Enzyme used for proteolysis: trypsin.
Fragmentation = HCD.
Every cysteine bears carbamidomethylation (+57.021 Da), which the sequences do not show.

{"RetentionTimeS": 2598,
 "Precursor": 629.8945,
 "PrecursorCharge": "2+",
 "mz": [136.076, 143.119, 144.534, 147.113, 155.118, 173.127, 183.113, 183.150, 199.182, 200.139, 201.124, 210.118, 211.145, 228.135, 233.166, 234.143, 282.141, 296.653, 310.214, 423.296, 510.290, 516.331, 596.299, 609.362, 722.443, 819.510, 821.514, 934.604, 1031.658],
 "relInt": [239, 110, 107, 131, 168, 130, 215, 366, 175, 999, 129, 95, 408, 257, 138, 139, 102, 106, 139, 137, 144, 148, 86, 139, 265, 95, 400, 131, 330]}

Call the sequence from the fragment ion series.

The neutral mass is 1257.774 Da for the 2+ precursor at m/z 629.8945.

We read the y series from the C-terminus, starting from water plus a proton (19.018):
y1 147.113: +128.095 = K
y2 234.143: +87.030 = S
y4 510.290: +276.147 = a gap that could be L/I + Y
y5 609.362: +99.072 = V
y6 722.443: +113.081 = L/I
y7 821.514: +99.071 = V
y8 934.604: +113.090 = L/I
y9 1031.658: +97.054 = P
The whole peptide (MH+) lies 227.12 above the last y ion, matching a gap that could be A + R, or L/I + N, or Q + V

Sequence with mass gaps: [227.12]PLVLV[276.147]SK. L stands for leucine or isoleucine, which have the same mass.

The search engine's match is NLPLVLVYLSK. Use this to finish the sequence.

NL accounts for the 227.12 gap (calc. 227.127).
YL accounts for the 276.147 gap (calc. 276.147).
Total: 1257.770 Da calculated, 1257.774 Da from the precursor.

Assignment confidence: 99%
Assignments:
m/z 136.076: imm(Y)
m/z 147.113: y1
m/z 173.127: int LS-CO
m/z 183.113: int LS-H2O
m/z 183.150: int LP-CO
m/z 200.139: a2
m/z 201.124: int LS
m/z 211.145: int LP
m/z 228.135: b2
m/z 234.143: y2
m/z 310.214: int PLV
m/z 423.296: int LPLV
m/z 510.290: y4
m/z 516.331: y9(2+)
m/z 609.362: y5
m/z 722.443: y6
m/z 821.514: y7
m/z 934.604: y8
m/z 1031.658: y9